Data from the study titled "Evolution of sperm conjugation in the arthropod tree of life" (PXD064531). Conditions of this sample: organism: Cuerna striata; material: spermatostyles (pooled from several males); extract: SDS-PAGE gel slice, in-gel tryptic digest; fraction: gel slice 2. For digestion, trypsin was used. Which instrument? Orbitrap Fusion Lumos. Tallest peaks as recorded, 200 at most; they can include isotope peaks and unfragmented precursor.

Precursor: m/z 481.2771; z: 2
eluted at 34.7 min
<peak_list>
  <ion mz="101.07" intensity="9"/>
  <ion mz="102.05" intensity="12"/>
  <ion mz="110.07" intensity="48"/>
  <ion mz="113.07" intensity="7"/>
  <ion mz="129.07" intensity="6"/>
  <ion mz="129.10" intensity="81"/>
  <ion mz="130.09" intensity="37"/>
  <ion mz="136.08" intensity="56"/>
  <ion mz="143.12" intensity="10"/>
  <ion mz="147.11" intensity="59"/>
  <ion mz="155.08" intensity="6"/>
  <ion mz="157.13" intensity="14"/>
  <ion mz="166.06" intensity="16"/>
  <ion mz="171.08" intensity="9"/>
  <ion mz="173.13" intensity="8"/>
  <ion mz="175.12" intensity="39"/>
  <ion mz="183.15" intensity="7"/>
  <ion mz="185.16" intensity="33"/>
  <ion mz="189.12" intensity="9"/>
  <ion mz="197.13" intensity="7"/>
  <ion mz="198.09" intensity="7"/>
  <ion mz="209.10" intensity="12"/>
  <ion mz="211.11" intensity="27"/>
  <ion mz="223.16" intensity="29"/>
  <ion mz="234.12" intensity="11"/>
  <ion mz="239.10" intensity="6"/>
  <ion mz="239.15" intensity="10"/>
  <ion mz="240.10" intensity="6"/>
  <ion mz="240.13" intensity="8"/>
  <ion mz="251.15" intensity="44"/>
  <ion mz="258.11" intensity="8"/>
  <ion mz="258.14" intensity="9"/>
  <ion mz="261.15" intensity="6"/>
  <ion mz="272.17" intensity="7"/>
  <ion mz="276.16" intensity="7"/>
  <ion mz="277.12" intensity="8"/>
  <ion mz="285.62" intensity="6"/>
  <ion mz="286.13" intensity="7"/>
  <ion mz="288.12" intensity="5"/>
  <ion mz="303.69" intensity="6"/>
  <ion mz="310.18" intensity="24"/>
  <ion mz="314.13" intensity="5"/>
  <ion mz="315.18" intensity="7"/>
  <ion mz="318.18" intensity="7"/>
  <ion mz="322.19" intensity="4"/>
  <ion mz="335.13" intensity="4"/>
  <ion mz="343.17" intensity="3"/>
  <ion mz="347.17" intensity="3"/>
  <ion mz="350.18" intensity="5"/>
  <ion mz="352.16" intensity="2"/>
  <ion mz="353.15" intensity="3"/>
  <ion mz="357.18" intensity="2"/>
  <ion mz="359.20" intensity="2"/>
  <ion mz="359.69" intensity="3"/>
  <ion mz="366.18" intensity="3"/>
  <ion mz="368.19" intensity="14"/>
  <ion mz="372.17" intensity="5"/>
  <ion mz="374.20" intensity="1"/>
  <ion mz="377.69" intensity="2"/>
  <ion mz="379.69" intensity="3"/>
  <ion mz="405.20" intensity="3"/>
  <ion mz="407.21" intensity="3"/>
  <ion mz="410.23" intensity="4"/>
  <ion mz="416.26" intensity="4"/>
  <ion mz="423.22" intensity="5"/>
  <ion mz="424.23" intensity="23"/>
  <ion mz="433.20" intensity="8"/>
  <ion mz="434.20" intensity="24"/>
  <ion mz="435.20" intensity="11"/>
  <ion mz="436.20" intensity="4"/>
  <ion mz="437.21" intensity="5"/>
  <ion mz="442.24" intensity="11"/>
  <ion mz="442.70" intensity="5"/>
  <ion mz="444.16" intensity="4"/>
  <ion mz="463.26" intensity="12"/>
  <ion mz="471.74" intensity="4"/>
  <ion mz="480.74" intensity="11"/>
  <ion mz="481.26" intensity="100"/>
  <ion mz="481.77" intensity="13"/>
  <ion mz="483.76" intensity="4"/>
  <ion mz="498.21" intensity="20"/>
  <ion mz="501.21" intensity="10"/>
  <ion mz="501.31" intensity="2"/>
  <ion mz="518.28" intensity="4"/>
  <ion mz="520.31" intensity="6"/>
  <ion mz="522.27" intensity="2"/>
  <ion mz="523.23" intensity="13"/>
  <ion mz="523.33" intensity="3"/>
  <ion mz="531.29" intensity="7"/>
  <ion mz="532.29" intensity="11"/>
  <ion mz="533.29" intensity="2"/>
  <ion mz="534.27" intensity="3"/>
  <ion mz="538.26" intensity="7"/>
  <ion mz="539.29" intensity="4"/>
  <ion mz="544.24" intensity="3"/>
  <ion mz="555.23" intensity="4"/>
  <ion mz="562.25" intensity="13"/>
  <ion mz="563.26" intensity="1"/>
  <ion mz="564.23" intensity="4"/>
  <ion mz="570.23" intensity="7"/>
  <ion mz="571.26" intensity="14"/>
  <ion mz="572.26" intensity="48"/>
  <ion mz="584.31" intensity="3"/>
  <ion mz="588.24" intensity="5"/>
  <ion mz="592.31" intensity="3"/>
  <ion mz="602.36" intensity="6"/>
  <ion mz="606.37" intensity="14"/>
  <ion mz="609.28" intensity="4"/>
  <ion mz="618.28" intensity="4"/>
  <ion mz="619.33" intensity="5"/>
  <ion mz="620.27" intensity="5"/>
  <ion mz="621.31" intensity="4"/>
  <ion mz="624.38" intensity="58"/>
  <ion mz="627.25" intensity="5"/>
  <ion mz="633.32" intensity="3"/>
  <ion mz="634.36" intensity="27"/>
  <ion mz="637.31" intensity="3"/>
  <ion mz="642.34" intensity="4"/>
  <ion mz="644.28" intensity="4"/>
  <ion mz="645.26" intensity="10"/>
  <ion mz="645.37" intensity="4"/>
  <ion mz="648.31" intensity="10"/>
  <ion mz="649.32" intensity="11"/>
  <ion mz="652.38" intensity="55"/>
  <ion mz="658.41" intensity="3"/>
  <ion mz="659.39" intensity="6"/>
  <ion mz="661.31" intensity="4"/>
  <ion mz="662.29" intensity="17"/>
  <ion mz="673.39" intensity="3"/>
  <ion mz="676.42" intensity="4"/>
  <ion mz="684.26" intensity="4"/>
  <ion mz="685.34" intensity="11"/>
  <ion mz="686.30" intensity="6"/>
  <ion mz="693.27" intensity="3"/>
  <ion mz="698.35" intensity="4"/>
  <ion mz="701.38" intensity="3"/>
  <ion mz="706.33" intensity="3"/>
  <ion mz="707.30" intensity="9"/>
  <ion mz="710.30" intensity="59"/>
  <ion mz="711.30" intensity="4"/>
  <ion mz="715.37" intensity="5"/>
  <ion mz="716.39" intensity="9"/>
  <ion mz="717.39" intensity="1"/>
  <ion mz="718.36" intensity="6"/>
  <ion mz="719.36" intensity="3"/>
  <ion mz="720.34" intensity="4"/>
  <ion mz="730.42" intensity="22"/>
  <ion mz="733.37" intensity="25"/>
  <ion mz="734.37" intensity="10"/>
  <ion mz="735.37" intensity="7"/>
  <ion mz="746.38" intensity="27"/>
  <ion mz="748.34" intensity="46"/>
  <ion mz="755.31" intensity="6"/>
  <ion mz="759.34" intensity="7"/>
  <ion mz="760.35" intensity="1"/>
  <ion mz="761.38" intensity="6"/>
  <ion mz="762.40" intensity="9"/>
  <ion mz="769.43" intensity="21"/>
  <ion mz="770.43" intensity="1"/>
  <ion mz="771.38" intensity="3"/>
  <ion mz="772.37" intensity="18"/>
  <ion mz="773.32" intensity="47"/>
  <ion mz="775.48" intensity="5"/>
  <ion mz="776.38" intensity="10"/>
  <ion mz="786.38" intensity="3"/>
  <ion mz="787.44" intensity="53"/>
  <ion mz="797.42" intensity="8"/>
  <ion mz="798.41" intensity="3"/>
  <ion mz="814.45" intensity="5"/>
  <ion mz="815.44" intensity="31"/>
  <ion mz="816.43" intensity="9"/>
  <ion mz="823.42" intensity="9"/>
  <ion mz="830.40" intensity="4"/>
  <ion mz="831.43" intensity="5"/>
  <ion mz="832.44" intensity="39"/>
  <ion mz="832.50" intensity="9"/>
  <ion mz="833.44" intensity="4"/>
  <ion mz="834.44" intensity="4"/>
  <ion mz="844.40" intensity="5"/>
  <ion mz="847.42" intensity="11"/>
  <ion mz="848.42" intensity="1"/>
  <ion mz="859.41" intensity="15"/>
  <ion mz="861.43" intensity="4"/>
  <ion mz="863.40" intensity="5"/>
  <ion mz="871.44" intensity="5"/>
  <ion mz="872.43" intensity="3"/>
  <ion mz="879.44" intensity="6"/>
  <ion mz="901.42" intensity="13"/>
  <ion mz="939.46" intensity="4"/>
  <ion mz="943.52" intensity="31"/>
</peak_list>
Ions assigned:
147.11: y(1)
310.18: y(2)
520.31: y(4)
676.42: y(5)
775.48: y(6)
832.50: y(7)
442.24: b(4)
539.29: b(5)
652.38: b(6)
815.44: b(7)
129.10: y(1)-H2O
130.09: y(1)-NH3
659.39: y(5)-NH3
424.23: b(4)-H2O
634.36: b(6)-H2O
318.18: b(6)-NH3++
797.42: b(7)-H2O
798.41: b(7)-NH3
102.05: a(1)
258.14: a(3)
624.38: a(6)
787.44: a(7)
136.08: imm. Y
Candidate sequences:
1) EGVRPIYK | 98%
Modifications: none
Theoretical neutral mass: 960.5393 Da
Bond coverage: 7 of 7
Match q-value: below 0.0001
Observed mass: 960.540 Da
Order not shown by the fragments: none
Probable co-eluting peptide: TSSIHSGDR [z=2] - y(1) 175.12, y(3) 347.17, y(4) 434.20, y(5) 571.26, y(7) 771.38